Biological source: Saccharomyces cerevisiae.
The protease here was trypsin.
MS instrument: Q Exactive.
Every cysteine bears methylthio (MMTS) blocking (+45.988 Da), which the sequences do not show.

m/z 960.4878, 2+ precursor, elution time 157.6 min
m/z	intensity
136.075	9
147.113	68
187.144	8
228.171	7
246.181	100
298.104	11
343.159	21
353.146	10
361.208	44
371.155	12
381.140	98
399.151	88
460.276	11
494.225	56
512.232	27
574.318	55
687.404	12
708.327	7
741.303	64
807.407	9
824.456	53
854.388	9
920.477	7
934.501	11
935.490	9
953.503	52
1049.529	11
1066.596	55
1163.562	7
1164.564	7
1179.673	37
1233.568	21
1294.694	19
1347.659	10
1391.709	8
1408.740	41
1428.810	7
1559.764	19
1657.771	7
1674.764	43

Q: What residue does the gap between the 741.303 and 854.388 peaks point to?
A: Spacing 113.085 -> leucine or isoleucine (L/I), residue mass 113.084.

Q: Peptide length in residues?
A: It contains 17 residues.

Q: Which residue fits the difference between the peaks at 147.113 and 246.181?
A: A gap of 99.068 fits valine (V), residue mass 99.068.

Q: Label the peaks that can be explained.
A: 147.113: y1 +K, 246.181: y2 +V, 361.208: y3 +D, 460.276: y4 +V, 574.318: y5 +N, 687.404: y6 +I, 824.456: y7 +H, 953.503: y8 +E, 1066.596: y9 +I, 1179.673: y10 +L, 1294.694: y11 +D, 1408.740: y12 +N, 298.104: b3 +[Gln->pyro-Glu]-QDA, 399.151: b4 +T, 512.232: b5 +L, 741.303: b7 +ND, 854.388: b8 +L, 1233.568: b11 +IEH, 1559.764: b14 +INV, 228.171: y2-H2O, 935.490: y8-H2O, 1391.709: y12-NH3, 381.140: b4-H2O, 494.225: b5-H2O, 1657.771: b15-NH3, 371.155: a4, 343.159: internal LND

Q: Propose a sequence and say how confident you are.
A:
* [Gln->pyro-Glu]-QDATLNDLIEHINVDVK | very strong

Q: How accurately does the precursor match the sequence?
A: The expected m/z is 960.4891, making the error -1.3 ppm.

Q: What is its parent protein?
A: Ubiquitin thioesterase OTU1 (OTU1, P43558), residues 18 to 34.